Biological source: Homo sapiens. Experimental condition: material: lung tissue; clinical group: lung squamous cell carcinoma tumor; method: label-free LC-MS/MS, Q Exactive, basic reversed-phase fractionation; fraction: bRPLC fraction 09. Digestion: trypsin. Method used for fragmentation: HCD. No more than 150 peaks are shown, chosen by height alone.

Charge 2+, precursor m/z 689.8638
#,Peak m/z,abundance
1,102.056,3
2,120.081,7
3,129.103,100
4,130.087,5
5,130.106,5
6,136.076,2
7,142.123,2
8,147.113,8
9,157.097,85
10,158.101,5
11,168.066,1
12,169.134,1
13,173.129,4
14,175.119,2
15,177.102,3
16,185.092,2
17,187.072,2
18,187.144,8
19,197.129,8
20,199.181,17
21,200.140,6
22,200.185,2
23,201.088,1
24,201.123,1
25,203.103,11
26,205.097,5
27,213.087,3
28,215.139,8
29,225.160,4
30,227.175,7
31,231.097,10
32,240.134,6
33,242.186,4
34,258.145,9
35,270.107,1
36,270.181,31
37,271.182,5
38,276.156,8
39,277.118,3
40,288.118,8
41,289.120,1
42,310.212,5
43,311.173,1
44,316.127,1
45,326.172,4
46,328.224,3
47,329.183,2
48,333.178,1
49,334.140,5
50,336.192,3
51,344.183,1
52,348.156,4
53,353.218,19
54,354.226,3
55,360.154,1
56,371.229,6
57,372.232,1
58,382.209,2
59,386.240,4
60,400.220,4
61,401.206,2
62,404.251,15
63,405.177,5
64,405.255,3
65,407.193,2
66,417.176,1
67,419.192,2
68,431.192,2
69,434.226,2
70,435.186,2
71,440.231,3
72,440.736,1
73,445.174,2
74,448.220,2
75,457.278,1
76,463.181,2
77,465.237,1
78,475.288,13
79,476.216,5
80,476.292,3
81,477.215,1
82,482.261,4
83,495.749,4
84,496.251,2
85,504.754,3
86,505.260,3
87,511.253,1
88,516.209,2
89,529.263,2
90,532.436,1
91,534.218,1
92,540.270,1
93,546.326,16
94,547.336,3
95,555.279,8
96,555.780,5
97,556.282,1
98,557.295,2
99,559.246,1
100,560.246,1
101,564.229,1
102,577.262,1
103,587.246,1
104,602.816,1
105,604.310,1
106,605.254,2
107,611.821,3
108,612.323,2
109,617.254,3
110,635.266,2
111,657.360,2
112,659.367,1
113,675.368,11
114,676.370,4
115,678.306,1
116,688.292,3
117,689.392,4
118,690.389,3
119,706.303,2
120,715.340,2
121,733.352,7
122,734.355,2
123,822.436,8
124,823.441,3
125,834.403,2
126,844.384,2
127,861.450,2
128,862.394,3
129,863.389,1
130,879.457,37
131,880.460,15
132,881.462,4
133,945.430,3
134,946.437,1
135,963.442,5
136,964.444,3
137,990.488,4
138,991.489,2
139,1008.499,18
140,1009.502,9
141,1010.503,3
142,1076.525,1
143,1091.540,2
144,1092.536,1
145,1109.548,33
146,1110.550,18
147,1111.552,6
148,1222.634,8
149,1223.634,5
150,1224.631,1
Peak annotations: y1 +K (147.113); y2 +E (276.156); y3 +K (404.251); y4 +A (475.288); y5 +A (546.326); y6 +E (675.368); y7 +F (822.436); y8 +G (879.457); y8^2+ (440.231); y9 +E (1008.499); y9^2+ (504.754); y10 +T (1109.548); y10^2+ (555.279); y11 +I (1222.634); y11^2+ (611.821); b1 +(carb)-I (157.097); b2 +I (270.181); b3 +T (371.229); b5 +EG (557.295); y1-17 (130.087); y2-18 (258.145); y3-18 (386.240); y4-18 (457.278); y6-18 (657.360); y6-18^2+ (329.183); y8-18 (861.450); y9-18 (990.488); y9-18^2+ (495.749); y10-18 (1091.540); y11-18^2+ (602.816); b3-18 (353.218); b4-18 (482.261); a1 (129.103); a2 (242.186); internal GF-28 (177.102); internal EG (187.072); internal IT-28 (187.144); internal IT-18 (197.129); internal AK (200.140); internal EA (201.088); internal TE-28 (203.103); internal GF (205.097); internal TE-18 (213.087); internal IT (215.139); internal TE (231.097); internal TEG-18 (270.107); internal FE (277.118); internal TEG (288.118); internal EGF-18 (316.127); internal ITE-18 (326.172); internal EGF (334.140); internal ITE (344.183); internal FEA (348.156); internal EAAK (400.220); internal ITEG (401.206); internal GFEA (405.177); internal FEAA (419.192); internal TEGF (435.186); internal EGFE (463.181); immonium E (102.056); immonium F (120.081); a1 M+1 (130.106); b1 M+1 (158.101); b2 M+1 (271.182); internal TEG M+1 (289.120); b3 M+1 (372.232); y3 M+1 (405.255); y8^2+ M+1 (440.736); y4 M+1 (476.292); y9-18^2+ M+1 (496.251); y9^2+ M+1 (505.260); y10^2+ M+1 (555.780); y10^2+ M+2 (556.282); y11^2+ M+1 (612.323); y6 M+1 (676.370); y7 M+1 (823.441); y8 M+1 (880.460); y8 M+2 (881.462); y9-18 M+1 (991.489); y9 M+1 (1009.502); y9 M+2 (1010.503); y10-18 M+1 (1092.536); y10 M+1 (1110.550); y10 M+2 (1111.552); y11 M+1 (1223.634); y11 M+2 (1224.631)
First choice: (carb)-IITEGFEAAKEK
ID confidence: 0.99
Mods: carbamylation on the N-terminus | Molecular formula: C61H99N15O21 | Calculated monoisotopic mass: 1377.7140 Da | Explained intensity: 81%